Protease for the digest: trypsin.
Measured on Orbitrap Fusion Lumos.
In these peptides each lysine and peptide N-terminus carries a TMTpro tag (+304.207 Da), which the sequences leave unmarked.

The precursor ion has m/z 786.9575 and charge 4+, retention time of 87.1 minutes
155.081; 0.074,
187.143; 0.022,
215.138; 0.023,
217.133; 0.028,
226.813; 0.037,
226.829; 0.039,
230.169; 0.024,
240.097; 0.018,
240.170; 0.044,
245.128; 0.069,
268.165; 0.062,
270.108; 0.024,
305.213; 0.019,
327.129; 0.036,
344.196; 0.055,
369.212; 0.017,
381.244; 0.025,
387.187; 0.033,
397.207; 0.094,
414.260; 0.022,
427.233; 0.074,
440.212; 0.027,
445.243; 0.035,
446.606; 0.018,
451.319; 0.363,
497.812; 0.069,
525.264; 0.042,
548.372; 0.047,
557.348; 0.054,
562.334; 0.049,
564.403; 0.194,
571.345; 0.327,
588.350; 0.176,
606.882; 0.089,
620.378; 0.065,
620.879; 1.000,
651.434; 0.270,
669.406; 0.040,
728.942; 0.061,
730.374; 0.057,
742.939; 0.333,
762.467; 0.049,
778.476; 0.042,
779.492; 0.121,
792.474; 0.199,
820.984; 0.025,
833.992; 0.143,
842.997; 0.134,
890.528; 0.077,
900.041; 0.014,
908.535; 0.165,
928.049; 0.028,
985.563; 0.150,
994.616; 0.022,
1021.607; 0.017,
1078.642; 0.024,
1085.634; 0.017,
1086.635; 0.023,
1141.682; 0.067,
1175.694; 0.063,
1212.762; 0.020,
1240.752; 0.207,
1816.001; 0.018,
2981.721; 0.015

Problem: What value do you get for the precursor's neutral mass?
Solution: 3143.801 Da, from (m/z − 1.00728) × 4.

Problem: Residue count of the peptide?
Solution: 21 residues in total.

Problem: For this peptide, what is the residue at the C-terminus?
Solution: That is lysine (K).

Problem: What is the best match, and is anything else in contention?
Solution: KEGAFVPFVTLGDPGIEQSLK
ID confidence: 0.99

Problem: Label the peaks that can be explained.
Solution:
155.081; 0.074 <int(PG)>,
187.143; 0.022 <int(TL-CO)>,
215.138; 0.023 <int(TL)>,
217.133; 0.028 <int(PF-CO)>,
226.813; 0.037 <n/a>,
226.829; 0.039 <n/a>,
230.169; 0.024 <n/a>,
240.097; 0.018 <n/a>,
240.170; 0.044 <n/a>,
245.128; 0.069 <int(PF)>,
268.165; 0.062 <int(PGI)>,
270.108; 0.024 <int(GDP)>,
305.213; 0.019 <cleaved tag>,
327.129; 0.036 <int(GDPG)>,
344.196; 0.055 <int(FVP)>,
369.212; 0.017 <n/a>,
381.244; 0.025 <y4-H2O(2+)>,
387.187; 0.033 <int(TLGD)>,
397.207; 0.094 <int(PGIE)>,
414.260; 0.022 <n/a>,
427.233; 0.074 <n/a>,
440.212; 0.027 <n/a>,
445.243; 0.035 <int(PFVT)>,
446.606; 0.018 <n/a>,
451.319; 0.363 <y1>,
497.812; 0.069 <b4(2+)>,
525.264; 0.042 <int(PGIEQ)>,
548.372; 0.047 <n/a>,
557.348; 0.054 <n/a>,
562.334; 0.049 <b5-H2O(2+)>,
564.403; 0.194 <y2>,
571.345; 0.327 <b5(2+)>,
588.350; 0.176 <y8(2+)>,
606.882; 0.089 <n/a>,
620.378; 0.065 <n/a>,
620.879; 1.000 <b6(2+)>,
651.434; 0.270 <y3>,
669.406; 0.040 <b7(2+)>,
728.942; 0.061 <n/a>,
730.374; 0.057 <n/a>,
742.939; 0.333 <b8(2+)>,
762.467; 0.049 <y4-NH3>,
778.476; 0.042 <n/a>,
779.492; 0.121 <y4>,
792.474; 0.199 <b9(2+)>,
820.984; 0.025 <n/a>,
833.992; 0.143 <b10-H2O(2+)>,
842.997; 0.134 <b10(2+)>,
890.528; 0.077 <y5-H2O>,
900.041; 0.014 <n/a>,
908.535; 0.165 <y5>,
928.049; 0.028 <b12(2+)>,
985.563; 0.150 <b13(2+)>,
994.616; 0.022 <b4>,
1021.607; 0.017 <n/a>,
1078.642; 0.024 <y7>,
1085.634; 0.017 <n/a>,
1086.635; 0.023 <n/a>,
1141.682; 0.067 <b5>,
1175.694; 0.063 <y8>,
1212.762; 0.020 <a6>,
1240.752; 0.207 <b6>,
1816.001; 0.018 <n/a>,
2981.721; 0.015 <n/a>

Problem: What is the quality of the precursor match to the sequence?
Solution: That is an error of -1.4 ppm, since the calculated m/z is 786.9586.